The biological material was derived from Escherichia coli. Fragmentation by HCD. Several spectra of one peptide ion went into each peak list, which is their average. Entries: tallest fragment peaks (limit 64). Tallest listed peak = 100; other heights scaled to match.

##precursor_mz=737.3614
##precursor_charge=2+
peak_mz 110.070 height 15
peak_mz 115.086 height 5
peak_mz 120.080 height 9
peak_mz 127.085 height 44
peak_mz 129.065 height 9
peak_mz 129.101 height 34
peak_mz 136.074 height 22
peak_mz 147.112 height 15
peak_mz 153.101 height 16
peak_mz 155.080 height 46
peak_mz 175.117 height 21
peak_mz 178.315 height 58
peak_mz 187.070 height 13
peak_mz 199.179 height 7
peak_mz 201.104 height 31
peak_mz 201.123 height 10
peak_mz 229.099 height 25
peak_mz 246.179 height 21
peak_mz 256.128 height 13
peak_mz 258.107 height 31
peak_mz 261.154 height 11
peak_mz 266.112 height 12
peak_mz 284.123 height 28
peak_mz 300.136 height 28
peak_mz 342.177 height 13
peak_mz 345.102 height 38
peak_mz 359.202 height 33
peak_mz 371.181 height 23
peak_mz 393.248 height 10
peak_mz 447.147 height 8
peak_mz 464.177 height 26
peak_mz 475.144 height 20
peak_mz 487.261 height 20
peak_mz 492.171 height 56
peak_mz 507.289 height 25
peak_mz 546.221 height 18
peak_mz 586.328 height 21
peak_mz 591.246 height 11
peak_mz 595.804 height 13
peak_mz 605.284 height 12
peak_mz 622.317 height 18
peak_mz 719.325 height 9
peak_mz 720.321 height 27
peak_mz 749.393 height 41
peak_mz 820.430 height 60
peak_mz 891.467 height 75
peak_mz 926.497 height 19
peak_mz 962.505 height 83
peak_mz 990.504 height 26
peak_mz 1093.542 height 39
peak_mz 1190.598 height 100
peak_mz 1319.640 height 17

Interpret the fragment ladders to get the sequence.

Given a precursor m/z of 737.3614 and a charge of 2+, the neutral mass equals 1472.708 Da.

With water plus a proton (19.018) as the starting point, the y ladder from the C-terminus reads:
y1 175.117: +156.099 = R
y3 359.202: +184.085 = a gap, perhaps P + S
y4 487.261: +128.059 = Q
y5 586.328: +99.067 = V
y6 749.393: +163.065 = Y
y7 820.430: +71.037 = A
y8 891.467: +71.037 = A
y9 962.505: +71.038 = A
y10 1093.542: +131.037 = M
y11 1190.598: +97.056 = P
y12 1319.640: +129.042 = E
Gap between the last y ion and the whole peptide (MH+): 154.08 = a gap, perhaps G + P

Take a proton (1.007) as the start and read the b series from the N-terminus:
b2 155.080: +154.073 = a gap, perhaps G + P
b3 284.123: +129.043 = E

Reading, N- to C-terminus: <154.073>EPMAAAYVQ<184.085>R (unresolved stretches are given as masses).

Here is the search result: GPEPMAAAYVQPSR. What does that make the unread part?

- GP: calculated 154.074, observed 154.073
- PS: calculated 184.085, observed 184.085
Calculated mass 1472.708 Da; observed 1472.708 Da.

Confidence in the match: 99%
Peak labels:
mz,ion
127.085,a2
136.074,immonium Y
155.080,b2
175.117,y1
201.104,PM-CO internal
229.099,PM internal
256.128,a3
266.112,b3-H2O
284.123,b3
300.136,PMA internal
342.177,y3-NH3
359.202,y3
487.261,y4
586.328,y5
595.804,y11 2+
749.393,y6
820.430,y7
891.467,y8
962.505,y9
1093.542,y10
1190.598,y11
1319.640,y12